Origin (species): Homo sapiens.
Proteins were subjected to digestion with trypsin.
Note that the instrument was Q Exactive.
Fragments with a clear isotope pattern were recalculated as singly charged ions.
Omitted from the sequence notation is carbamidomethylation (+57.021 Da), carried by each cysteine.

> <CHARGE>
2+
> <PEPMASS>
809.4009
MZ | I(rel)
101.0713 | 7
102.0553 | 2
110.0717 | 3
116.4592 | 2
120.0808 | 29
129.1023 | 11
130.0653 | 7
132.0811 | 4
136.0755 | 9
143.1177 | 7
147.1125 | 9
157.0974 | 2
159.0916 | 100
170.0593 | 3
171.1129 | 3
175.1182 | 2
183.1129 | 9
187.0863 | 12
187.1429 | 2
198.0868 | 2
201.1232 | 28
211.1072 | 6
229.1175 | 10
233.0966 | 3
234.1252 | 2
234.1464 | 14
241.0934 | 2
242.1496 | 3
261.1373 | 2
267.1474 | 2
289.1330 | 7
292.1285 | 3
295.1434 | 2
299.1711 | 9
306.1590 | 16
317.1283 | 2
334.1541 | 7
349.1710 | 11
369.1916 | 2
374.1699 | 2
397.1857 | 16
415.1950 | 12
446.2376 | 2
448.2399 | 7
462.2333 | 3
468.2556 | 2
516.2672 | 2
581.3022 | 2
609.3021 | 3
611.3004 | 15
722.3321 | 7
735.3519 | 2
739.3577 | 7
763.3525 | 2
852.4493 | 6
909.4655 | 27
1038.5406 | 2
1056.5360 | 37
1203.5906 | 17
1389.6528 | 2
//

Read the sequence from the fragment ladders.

With a charge of 2+, the precursor at m/z 809.4009 amounts to 1616.787 Da as a neutral molecule.

y series (read from the C-terminus; start 19.018, water plus a proton):
y1 147.1125: +128.0947 = K
y2 234.1464: +87.0339 = S
y3 349.1710: +115.0246 = D
y4 448.2399: +99.0689 = V
y5 611.3004: +163.0605 = Y
y6 739.3577: +128.0573 = Q
y7 852.4493: +113.0916 = L/I
y8 909.4655: +57.0162 = G
y9 1056.5360: +147.0705 = F
y10 1203.5906: +147.0546 = F
Mass difference, last y ion to MH+: 414.20 = an unresolved gap

b fragments, read from the N-terminus, starting with one proton (1.007):
b2 229.1175: +228.1102 = a gap consistent with D + L/I, or E + V, or M + P
b3 415.1950: +186.0775 = W

Sequence with mass gaps: {228.1102}WFFGLQYVDSK. Read L as L or I.

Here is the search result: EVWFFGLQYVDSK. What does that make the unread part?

The gap of 228.1102 is EV, calculated 228.111.
Its calculated mass is 1616.787 Da, and the precursor gives 1616.787.

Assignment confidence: 0.99
Annotation: {"101.0713": "immonium Q", "102.0553": "a1", "120.0808": "immonium F", "129.1023": "y1-H2O", "136.0755": "immonium Y", "143.1177": "GL-CO internal", "147.1125": "y1", "159.0916": "immonium W", "171.1129": "GL internal", "201.1232": "a2", "211.1072": "b2-H2O", "229.1175": "b2", "234.1464": "y2", "242.1496": "LQ internal", "267.1474": "FF-CO internal", "292.1285": "QY internal", "295.1434": "FF internal", "299.1711": "GLQ internal", "306.1590": "WF-CO internal", "334.1541": "WF internal", "349.1710": "y3", "397.1857": "b3-H2O", "415.1950": "b3", "446.2376": "y8-H2O²⁺", "448.2399": "y4", "462.2333": "GLQY internal", "611.3004": "y5", "722.3321": "y6-NH3", "739.3577": "y6", "852.4493": "y7", "909.4655": "y8", "1056.5360": "y9", "1203.5906": "y10"}